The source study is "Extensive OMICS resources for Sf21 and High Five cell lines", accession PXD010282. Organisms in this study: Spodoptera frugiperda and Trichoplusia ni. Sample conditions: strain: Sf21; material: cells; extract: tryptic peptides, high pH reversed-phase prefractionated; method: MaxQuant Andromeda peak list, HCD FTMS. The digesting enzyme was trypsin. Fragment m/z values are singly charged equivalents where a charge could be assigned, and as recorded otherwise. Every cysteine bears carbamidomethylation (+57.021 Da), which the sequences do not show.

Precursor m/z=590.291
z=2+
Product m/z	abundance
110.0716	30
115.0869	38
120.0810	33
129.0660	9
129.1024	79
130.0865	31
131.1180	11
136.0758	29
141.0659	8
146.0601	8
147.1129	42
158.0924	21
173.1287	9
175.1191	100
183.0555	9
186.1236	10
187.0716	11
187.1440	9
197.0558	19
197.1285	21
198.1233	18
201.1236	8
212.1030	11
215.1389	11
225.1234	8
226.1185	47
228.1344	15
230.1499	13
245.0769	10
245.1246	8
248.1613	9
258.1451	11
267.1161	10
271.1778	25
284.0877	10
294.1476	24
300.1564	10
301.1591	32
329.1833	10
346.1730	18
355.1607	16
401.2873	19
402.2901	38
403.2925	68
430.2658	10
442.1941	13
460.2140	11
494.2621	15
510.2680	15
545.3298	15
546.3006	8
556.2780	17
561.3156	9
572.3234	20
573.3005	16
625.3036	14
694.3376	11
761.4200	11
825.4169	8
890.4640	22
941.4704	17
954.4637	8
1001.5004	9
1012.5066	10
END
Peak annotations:
ion	m/z
y1 +K	147.1129
y2 +M(ox)	294.1476
y4 +SL	494.2621
y5 +M	625.3036
y7 +SI	825.4169
y8 +E	954.4637
b2 +PQ	226.1185
b3 +E	355.1607
b4 +S	442.1941
y1-H2O	129.1024
y1-NH3	130.0865
y2-CH4SO	230.1499
y4-CH4SO	430.2658
y7-CH4SO	761.4200
y8-CH4SO	890.4640
a2	198.1233
Match: PQESIMSLM(ox)K
P(correct): 99%
Matched intensity: 30%
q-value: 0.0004
Specificity: one end was not made by the enzyme
Residues whose order the peaks leave open: P1-Q2, S7-L8